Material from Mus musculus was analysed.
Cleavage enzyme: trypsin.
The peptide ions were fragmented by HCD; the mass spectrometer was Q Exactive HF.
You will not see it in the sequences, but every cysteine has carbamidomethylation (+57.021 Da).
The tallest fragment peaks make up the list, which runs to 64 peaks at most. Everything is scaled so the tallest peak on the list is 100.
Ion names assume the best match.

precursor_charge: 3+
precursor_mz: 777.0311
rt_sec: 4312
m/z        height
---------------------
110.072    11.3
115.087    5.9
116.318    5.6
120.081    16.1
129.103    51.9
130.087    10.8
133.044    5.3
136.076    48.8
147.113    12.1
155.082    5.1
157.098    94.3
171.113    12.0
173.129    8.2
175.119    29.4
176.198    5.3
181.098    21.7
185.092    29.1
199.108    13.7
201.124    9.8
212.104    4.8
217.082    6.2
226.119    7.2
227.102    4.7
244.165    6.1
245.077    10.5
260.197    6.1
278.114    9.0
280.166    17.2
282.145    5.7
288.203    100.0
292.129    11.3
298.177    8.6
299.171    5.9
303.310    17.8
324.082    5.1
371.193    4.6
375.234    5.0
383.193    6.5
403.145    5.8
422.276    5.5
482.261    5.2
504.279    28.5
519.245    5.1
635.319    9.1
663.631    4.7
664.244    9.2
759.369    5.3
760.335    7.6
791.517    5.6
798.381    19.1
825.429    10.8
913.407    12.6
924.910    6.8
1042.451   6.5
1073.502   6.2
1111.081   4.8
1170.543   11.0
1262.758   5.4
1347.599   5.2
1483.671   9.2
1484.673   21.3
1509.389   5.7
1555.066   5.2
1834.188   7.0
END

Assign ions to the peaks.
136.076 Imm-Y
157.098 a2+
171.113 PT-CO internal
173.129 TV-CO internal
175.119 y1+
181.098 PT-H2O internal
185.092 b2+
199.108 PT internal
201.124 TV internal
217.082 TD internal
245.077 ED internal
278.114 YN internal
280.166 PTV-H2O internal
282.145 b3+
288.203 y2+
298.177 PTV internal
383.193 b4+
482.261 b5+
504.279 y4+
635.319 y5+
759.369 b7+
798.381 y6+
913.407 y7+
1042.451 y8+
1170.543 y9+
1483.671 y12+

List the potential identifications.
SPPTVYNSPTDKEDYMTDLR
How sure: near certain

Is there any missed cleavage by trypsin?
No cut occurred after K12, so the count is 1.

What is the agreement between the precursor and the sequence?
With a calculated m/z of 777.0266, the error comes to +5.8 ppm.

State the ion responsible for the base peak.
It is y2+ at m/z 288.203: the last 2 residues (LR), charge 1+.

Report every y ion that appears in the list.
y1, y2, y4, y5, y6, y7, y8, y9 and y12.